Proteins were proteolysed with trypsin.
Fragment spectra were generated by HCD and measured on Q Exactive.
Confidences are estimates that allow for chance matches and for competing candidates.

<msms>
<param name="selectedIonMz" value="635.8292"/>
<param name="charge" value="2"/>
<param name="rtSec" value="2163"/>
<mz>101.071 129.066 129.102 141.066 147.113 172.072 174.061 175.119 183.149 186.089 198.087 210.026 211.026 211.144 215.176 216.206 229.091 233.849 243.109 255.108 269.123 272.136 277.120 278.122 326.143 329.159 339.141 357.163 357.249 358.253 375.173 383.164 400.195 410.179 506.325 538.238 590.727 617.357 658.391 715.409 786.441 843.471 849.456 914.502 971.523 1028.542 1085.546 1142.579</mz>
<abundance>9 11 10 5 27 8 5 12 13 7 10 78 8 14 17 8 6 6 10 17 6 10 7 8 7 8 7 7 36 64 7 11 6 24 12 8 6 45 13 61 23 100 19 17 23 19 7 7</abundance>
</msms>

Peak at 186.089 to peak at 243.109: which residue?
Gap of 57.020 observed, consistent with residue mass 57.021 for glycine (G).

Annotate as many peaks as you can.
y1 +R = 175.119, y6 = 658.391, y7 +G = 715.409, y8 +A = 786.441, y9 +G = 843.471, y10 +A = 914.502, y11 +G = 971.523, y12 +G = 1028.542, y14 +GG = 1142.579, b2 +GA = 129.066, b3 +G = 186.089, b4 +G = 243.109, b6-H2O = 339.141, b7-H2O = 410.179, b9-H2O = 538.238, a2 = 101.071, int. GGG = 172.072, int. GGGG = 229.091

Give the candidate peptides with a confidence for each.
GAGGGGAGAGGAELLR
Posterior probability: 99%
Could also be: none

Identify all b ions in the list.
b2, b3 and b4.

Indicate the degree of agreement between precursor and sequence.
A theoretical m/z of 635.8286 puts the error at +1.0 ppm.